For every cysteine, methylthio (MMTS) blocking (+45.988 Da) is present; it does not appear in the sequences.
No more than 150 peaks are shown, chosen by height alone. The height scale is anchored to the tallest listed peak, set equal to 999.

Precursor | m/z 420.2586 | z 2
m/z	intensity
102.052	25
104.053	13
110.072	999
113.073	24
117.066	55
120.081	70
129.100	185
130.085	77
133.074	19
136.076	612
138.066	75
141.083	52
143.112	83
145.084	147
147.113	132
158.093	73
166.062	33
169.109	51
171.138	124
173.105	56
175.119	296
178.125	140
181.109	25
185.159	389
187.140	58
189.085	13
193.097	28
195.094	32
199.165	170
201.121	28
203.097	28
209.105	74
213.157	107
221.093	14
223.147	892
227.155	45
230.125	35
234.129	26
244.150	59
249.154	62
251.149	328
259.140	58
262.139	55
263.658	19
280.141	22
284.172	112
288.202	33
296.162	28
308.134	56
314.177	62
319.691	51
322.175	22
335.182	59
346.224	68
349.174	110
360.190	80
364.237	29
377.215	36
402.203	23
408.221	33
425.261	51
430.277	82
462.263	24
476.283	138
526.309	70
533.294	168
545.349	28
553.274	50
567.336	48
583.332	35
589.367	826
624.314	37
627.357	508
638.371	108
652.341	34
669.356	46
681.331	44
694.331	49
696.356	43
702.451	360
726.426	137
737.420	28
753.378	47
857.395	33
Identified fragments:
| m/z | ion |
|---|---|
| 175.12 | y1 |
| 377.22 | y3 |
| 476.28 | y4 |
| 589.37 | y5 |
| 702.45 | y6 |
| 251.15 | b2 |
| 364.24 | b3 |
| 158.09 | y1-NH3 |
| 259.14 | y2-NH3 |
| 360.19 | y3-NH3 |
| 346.22 | b3-H2O |
| 223.15 | b4-H2O 2+ |
| 110.07 | H immonium |
Candidate: HIIVTTR
Certainty: strong, 95%
Modified residues: none; Calculated mass: 838.5025 Da; Precursor mass error: +0.2 ppm; Backbone bonds with an ion: 5 of 6

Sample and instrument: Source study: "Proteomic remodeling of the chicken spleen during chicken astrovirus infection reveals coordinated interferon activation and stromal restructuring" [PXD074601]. The biological source of the sample is Gallus gallus. Spleen homogenized in SDS buffer, FASP digestion with trypsin/LysC after TCEP reduction and MMTS alkylation; nanoAcquity UPLC RP-18 160 min gradient, Q Exactive, data-dependent top-12 MS/MS, label-free quantification. Sample conditions: strain: specific-pathogen-free White Leghorn; material: spleen; time: 4 days post-infection. Proteolytic enzyme: trypsin. Acquired on Q Exactive.